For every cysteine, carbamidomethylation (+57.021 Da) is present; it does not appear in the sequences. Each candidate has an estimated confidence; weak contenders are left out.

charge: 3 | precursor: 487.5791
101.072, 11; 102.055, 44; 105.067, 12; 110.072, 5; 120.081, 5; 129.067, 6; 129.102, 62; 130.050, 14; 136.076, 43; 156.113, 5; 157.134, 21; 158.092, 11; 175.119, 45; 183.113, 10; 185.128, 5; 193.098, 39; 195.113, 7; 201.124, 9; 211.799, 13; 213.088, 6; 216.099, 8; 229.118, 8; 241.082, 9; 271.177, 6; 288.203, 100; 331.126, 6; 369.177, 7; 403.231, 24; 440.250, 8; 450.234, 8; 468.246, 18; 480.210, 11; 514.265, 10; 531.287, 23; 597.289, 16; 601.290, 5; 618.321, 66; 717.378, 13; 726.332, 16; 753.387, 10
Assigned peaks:
175.12  y1
288.20  y2
403.23  y3
531.29  y4
618.32  y5
158.09  y1-NH3
271.18  y2-NH3
514.27  y4-NH3
601.29  y5-NH3
241.08  b2-H2O
369.18  b3-H2O
468.25  b4-H2O
597.29  b5-H2O
726.33  b6-H2O
102.06  a1
201.12  internal VE-CO
216.10  internal SQ
229.12  internal VE
331.13  internal SQD
101.07  Q immonium
Candidate: EEKVEEVSQDLR - secure
Elemental formula: C60H101N17O25
Mass error: +0.0 ppm
Bonds covered: 5 of 11
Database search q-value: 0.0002
Protein match: Transcription termination/antitermination protein NusA (nusA, Q0K9B8)
Organism: Cupriavidus necator
Observed mass: 1459.715 Da

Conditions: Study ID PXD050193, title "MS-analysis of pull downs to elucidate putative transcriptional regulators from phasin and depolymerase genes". The biological material was derived from Cupriavidus necator H16. Sample details: strain: Re2058/pCB113 (derived from H16); material: promoter pull-down eluate from crude protein extract; medium: mineral salts medium with canola oil and urea; treatment: promoter DNA pull-down. The sample was digested using trypsin. Measured on Q Exactive HF. Processing: isotope clusters collapsed and converted to charge 1; other peaks left as measured.